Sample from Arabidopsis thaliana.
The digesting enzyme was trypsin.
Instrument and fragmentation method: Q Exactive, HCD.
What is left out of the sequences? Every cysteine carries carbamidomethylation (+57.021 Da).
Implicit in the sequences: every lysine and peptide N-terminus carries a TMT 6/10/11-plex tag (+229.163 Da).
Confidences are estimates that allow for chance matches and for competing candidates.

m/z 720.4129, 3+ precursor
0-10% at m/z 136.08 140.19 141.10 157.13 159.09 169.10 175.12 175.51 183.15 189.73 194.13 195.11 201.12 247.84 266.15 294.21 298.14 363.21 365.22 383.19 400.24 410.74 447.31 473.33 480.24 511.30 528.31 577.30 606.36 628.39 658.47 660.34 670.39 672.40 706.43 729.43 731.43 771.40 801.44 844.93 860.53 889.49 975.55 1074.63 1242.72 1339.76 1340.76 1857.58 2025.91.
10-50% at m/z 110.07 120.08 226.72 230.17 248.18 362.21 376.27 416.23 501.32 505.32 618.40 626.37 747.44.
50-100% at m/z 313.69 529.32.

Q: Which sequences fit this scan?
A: EGLPPPPPAVDLELEK, 0.99

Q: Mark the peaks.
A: 141.10 -> PA-CO internal; 169.10 -> PA internal; 195.11 -> PP internal; 230.17 -> whole tag; 266.15 -> PPA internal; 363.21 -> PPPA internal; 365.22 -> y4-H2O++; 376.27 -> y1; 383.19 -> PAVD internal; 416.23 -> b2; 480.24 -> PPAVD internal; 501.32 -> a3; 505.32 -> y2; 511.30 -> b3-H2O; 529.32 -> b3; 577.30 -> PPPAVD internal; 618.40 -> y3; 626.37 -> b4; 670.39 -> y10++; 729.43 -> y4-H2O; 747.44 -> y4; 860.53 -> y5; 975.55 -> y6; 1074.63 -> y7; 1242.72 -> y9; 1339.76 -> y10; 1340.76 -> y10 M+1